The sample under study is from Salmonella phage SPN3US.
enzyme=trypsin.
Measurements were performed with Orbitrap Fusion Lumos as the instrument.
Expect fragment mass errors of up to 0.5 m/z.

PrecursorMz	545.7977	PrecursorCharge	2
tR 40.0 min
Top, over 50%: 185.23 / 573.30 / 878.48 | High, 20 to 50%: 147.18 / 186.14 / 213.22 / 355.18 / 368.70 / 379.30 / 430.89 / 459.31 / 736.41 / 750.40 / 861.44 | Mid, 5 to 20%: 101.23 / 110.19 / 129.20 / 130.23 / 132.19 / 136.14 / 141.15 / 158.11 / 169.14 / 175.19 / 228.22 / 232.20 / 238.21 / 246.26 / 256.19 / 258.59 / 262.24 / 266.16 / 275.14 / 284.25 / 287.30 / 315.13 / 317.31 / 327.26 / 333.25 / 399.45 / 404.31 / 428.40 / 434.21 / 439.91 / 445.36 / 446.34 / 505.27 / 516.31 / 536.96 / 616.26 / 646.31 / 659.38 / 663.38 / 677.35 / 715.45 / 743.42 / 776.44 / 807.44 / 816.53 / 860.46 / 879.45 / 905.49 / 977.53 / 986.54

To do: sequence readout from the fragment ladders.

At charge 2+, a precursor m/z of 545.7977 gives a neutral mass of 1089.581 Da.

y series | from C-terminus | start H2O + H+ (19.018):
y1 147.18: +128.16 = K/Q
y2 246.26: +99.08 = V
y3 317.31: +71.05 = A
y4 445.36: +128.05 = K/Q
y? 663.38: +218.02 = perhaps A + F, or A + M(+15.99), or M + S (order unknown)
y? 750.40: +87.02 = S
y? 878.48: +128.08 = K/Q
y? 977.53: +99.05 = V
Whole peptide (MH+) minus the last y ion: 113.06 = L/I

Reading, N- to C-terminus: LV(K/Q)S[218.02 Da](K/Q)AV(K/Q) (unresolved stretches are given as masses). Each L may be isoleucine.

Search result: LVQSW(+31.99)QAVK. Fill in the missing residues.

218.02 = W(+31.99) (calculated 218.069)
The whole peptide comes to 1089.582 Da, against 1089.581 measured.

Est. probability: 0.85
Fragment assignments:
129.20  y1-H2O
147.18  y1
185.23  a2
213.22  b2
228.22  y2-H2O
246.26  y2
317.31  y3
430.89  y7-H2O²⁺
439.91  y7²⁺
445.36  y4
536.96  prec-H2O²⁺
663.38  y5
750.40  y6
860.46  y7-H2O
861.44  y7-NH3
878.48  y7
879.45  y7 isotope
977.53  y8